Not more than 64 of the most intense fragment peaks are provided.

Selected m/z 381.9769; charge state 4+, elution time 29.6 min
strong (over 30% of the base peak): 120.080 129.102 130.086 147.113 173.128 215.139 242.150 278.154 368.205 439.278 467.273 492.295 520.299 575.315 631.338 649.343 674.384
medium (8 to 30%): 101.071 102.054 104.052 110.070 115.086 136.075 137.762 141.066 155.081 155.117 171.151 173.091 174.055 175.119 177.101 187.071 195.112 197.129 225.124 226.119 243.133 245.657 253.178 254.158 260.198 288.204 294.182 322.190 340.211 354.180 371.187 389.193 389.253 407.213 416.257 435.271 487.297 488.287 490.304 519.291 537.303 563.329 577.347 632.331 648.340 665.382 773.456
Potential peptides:
  RPNVLATVVGENKK (confident, 99%)
Modified residues: none
Calculated mass: 1523.8784 Da
Explained intensity: 34%
Cleavages seen: 8 of 13
Neutral mass: 1523.878 Da
Residues the ladder does not order: R1-P2, L5-T7, G10-E11, N12-K13
Fragment annotation:
439.278  a4
467.273  b4
129.102  y1-H2O
674.384  y6
368.205  b3
575.315  y5
147.113  y1
130.086  y1-NH3
254.158  b2
389.253  y3
563.329  b5-NH3
773.456  y7
102.054  immonium E
340.211  a3

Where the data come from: The sample material stems from Toxoplasma gondii ME49. The sample: strain: ME49; extract: in-gel tryptic digest. Enzyme used for proteolysis: trypsin. Instrument used: Orbitrap Eclipse.